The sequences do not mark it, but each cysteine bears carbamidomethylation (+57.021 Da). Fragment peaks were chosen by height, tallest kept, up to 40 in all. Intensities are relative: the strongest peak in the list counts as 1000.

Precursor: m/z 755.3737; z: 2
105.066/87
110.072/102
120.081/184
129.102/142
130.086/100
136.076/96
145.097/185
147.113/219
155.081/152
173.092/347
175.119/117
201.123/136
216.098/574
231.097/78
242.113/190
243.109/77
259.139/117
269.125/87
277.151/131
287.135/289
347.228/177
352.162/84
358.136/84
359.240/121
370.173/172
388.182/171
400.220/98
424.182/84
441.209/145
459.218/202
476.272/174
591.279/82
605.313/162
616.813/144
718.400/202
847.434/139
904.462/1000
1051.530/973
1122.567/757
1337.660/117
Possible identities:
* ATSQAFGELEETVK	0.99
Modified residues: none; Monoisotopic mass: 1508.7359 Da; Precursor error: -2.0 ppm; Intensity explained: 85%; Bond coverage: 10 of 13; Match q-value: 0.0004; Protein match: Ig-like domain-containing protein (PSYICH_LOCUS13317, A0A9P0D3B4); Position in protein: 1073-1086; Protein's organism: Psylliodes chrysocephalus; Order not fixed by the main ion series: A1-T2, S3-Q4, T12-V13
Annotated peaks:
105.066/87 <unknown>
110.072/102 <unknown>
120.081/184 <imm. F>
129.102/142 <y1-H2O>
130.086/100 <y1-NH3>
136.076/96 <unknown>
145.097/185 <a2>
147.113/219 <y1>
155.081/152 <b2-H2O>
173.092/347 <b2>
175.119/117 <unknown>
201.123/136 <internal TV>
216.098/574 <internal SQ>
231.097/78 <internal ET>
242.113/190 <b3-H2O>
243.109/77 <unknown>
259.139/117 <unknown>
269.125/87 <internal SQA-H2O>
277.151/131 <unknown>
287.135/289 <internal SQA>
347.228/177 <y3>
352.162/84 <unknown>
358.136/84 <unknown>
359.240/121 <unknown>
370.173/172 <b4-H2O>
388.182/171 <b4>
400.220/98 <unknown>
424.182/84 <unknown>
441.209/145 <b5-H2O>
459.218/202 <b5>
476.272/174 <y4>
591.279/82 <unknown>
605.313/162 <y5>
616.813/144 <y11-H2O²⁺>
718.400/202 <y6>
847.434/139 <y7>
904.462/1000 <y8>
1051.530/973 <y9>
1122.567/757 <y10>
1337.660/117 <y12>

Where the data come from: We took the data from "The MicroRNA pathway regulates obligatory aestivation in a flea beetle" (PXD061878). Source organism: Psylliodes chrysocephalus. Sample details: material: whole body, adult females (pool of 4). Digestion: trypsin. Which instrument and fragmentation? Q Exactive and HCD.